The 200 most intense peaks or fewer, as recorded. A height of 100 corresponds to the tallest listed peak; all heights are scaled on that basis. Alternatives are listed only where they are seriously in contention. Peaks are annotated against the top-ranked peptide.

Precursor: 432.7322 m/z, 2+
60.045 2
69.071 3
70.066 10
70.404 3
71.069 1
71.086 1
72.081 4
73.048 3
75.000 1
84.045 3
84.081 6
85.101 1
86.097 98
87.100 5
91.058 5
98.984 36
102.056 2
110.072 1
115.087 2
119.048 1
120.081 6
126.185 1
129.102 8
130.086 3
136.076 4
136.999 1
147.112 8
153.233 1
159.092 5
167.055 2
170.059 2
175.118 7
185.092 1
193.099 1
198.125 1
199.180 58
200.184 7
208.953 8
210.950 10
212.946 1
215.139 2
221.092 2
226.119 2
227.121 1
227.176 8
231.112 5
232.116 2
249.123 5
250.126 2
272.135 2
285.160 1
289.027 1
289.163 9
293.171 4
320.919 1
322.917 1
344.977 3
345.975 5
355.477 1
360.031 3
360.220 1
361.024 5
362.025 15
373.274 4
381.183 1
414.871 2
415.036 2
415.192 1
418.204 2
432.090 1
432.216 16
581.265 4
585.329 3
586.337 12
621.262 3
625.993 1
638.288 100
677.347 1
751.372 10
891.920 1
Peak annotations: 175.12 -> y1, 289.16 -> y2, 418.20 -> y3, 581.27 -> y4, 638.29 -> y5, 751.37 -> y6, 227.18 -> b2, 272.14 -> y2-NH3, 621.26 -> y5-NH3, 199.18 -> a2, 193.10 -> int(GY-CO), 221.09 -> int(GY), 84.05 -> immonium E-H2O, 86.10 -> immonium L/I, 102.06 -> immonium E, 136.08 -> immonium Y, 87.10 -> immonium L/I isotope, 200.18 -> a2 isotope
Possible identities:
#1 LIGYENR (confidence 0.99)
Theoretical neutral mass: 863.4501 Da
Matched intensity: 57%
Bond coverage: 6 of 6
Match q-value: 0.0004
Stretches of unproven order: none

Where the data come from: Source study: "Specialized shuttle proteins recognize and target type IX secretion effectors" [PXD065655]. Sample species: Flavobacterium johnsoniae. Experimental condition: strain: CJ1827 (streptomycin-resistant derivative of ATCC 17061); material: cell lysate; medium: Casitone Yeast Extract (CYE); extract: anti-GFP co-immunoprecipitation after DSSO cross-linking. Enzymatic digestion was performed using trypsin. MS used: Q Exactive Plus. Fragments with a clear isotope pattern were recalculated as singly charged ions.